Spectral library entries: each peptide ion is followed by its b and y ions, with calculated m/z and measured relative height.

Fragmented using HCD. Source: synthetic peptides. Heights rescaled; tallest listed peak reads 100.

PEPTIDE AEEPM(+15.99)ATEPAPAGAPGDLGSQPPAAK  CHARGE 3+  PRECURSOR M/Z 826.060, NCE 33
147.1128	20	y1
201.0870	18	b2
218.1499	15	y2
330.1296	5	b3
386.2398	7	y4
483.2926	100	y5
569.2986	69	y12++
604.8171	4	y13++
668.8464	5	y15++
698.3832	7	y7
717.3728	21	y16++
755.4046	32	y8
801.4177	6	y18++
868.4887	15	y9
983.5156	7	y10
1040.5371	20	y11
1137.5898	88	y12
1265.6484	7	y14
1433.7383	9	y16

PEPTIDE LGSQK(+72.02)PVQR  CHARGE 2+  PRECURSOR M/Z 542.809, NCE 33
171.1128	9	b2
175.1190	15	y1
250.1530	2	y4++
258.1448	4	b3
303.1775	7	y2
350.2110	4	y5++
386.2034	3	b4
402.2459	3	y3
414.2403	4	y6++
457.7563	3	y7++
486.2671	1	y8++
499.2987	100	y4
586.3195	3	b5
683.3723	1	b6
699.4148	36	y5
827.4734	8	y6
914.5054	10	y7
971.5269	23	y8

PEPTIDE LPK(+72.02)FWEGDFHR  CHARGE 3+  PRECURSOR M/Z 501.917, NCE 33
156.5926	9	y2++
175.1190	48	y1
211.1441	9	b2
230.1268	26	y3++
287.6403	8	y4++
312.1779	36	y2
316.1510	17	y5++
372.7076	3	b5++
411.2602	25	b3
459.2463	62	y3
547.2462	3	y8++
558.3286	23	b4
574.2732	23	y4
631.2947	100	y5
647.3042	4	y9++
695.8306	11	y10++
744.4079	13	b5
760.3373	44	y6
873.4505	2	b6
946.4166	31	y7
1093.4850	34	y8
1293.6011	5	y9

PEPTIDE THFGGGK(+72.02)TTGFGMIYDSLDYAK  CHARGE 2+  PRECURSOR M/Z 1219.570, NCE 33
147.1128	19	y1
218.1499	24	y2
239.1139	100	b2
381.2133	34	y3
386.1823	48	b3
443.2037	4	b4
496.2402	29	y4
500.2252	4	b5
557.2466	7	b6
609.3243	8	y5
610.7884	4	b12++
696.3563	28	y6
757.3628	23	b7
811.3832	12	y7
841.3925	4	y15++
858.4105	5	b8
941.4506	5	y16++
959.4581	5	b9
974.4465	18	y8
1016.4796	6	b10
1087.5306	8	y9
1163.5480	8	b11
1220.5695	33	b12
1275.5925	12	y11
1351.6100	13	b13
1464.6940	6	b14

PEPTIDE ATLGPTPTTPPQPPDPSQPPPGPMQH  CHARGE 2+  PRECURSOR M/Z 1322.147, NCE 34
156.0768	5	y1
173.0921	2	b2
343.1976	4	b4
512.2286	7	y4
541.2980	4	b6
569.2501	3	y5
666.3028	28	y6
763.3556	37	y7
840.4462	7	b9
860.4083	100	y8
902.4278	11	y17++
1172.5518	27	y11
1481.6842	28	y14
1803.8483	11	y17

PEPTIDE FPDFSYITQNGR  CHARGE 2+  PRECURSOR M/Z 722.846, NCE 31
175.1190	100	y1
232.1404	6	y2
245.1284	13	b2
346.1833	12	y3
360.1554	43	b3
474.2419	19	y4
507.2238	2	b4
543.2723	9	y9++
575.2896	51	y5
649.3122	31	y11++
688.3737	27	y6
851.4370	47	y7
938.4690	48	y8
1085.5375	18	y9
1200.5643	37	y10
1297.6172	6	y11

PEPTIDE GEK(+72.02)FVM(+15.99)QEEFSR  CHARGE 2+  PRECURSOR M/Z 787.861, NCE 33
175.1190	37	y1
187.0713	16	b2
262.1510	13	y2
387.1874	100	b3
409.2194	22	y3
534.2559	8	b4
538.2620	22	y4
633.3243	4	b5
667.3046	21	y5
694.8294	8	y10++
795.3632	35	y6
942.3986	52	y7
1041.4669	44	y8
1188.5354	44	y9
1388.6515	4	y10

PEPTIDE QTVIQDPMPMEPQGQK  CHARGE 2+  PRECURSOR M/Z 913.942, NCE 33
147.1128	15	y1
230.1135	35	b2
329.1819	43	b3
332.1928	12	y3
442.2660	11	b4
557.3042	100	y5
686.3468	10	y6
914.4400	31	y8
1142.5333	40	y10
1257.5602	6	y11

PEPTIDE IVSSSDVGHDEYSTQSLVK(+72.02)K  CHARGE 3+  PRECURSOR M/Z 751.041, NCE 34
147.1128	22	y1
213.1598	61	b2
300.1918	16	b3
347.2289	100	y2
446.2973	35	y3
559.3813	10	y4
646.4134	21	y5
753.8754	13	y12++
774.4720	10	y6
782.3861	18	y13++
831.9203	13	y14++
875.5197	5	y7
889.4338	5	y15++
932.9498	10	y16++
962.5517	22	y8
976.4658	10	y17++
1019.9818	77	y18++
1069.5160	13	y19++
1254.6576	15	y10
1369.6846	19	y11
1506.7434	6	y12
1563.7649	17	y13
1692.7347	18	b16

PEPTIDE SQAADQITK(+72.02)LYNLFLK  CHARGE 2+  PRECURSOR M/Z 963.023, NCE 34
147.1128	31	y1
216.0979	100	b2
260.1969	22	y2
287.1350	76	b3
358.1721	14	b4
407.2653	21	y3
473.1991	14	b5
520.3494	11	y4
601.2576	7	b6
634.3923	12	y5
797.4556	16	y6
910.5397	6	y7
1110.6558	4	y8
1211.7035	8	y9

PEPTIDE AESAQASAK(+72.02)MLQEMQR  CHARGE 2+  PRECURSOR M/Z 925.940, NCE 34
175.1190	26	y1
201.0870	22	b2
288.1190	16	b3
303.1775	9	y2
359.1561	6	b4
434.2180	18	y3
487.2147	7	b5
563.2606	25	y4
691.3192	32	y5
804.4033	31	y6
890.4218	5	y15++
935.4437	53	y7
1135.5598	54	y8
1206.5969	53	y9
1293.6290	100	y10
1364.6661	79	y11
1492.7246	22	y12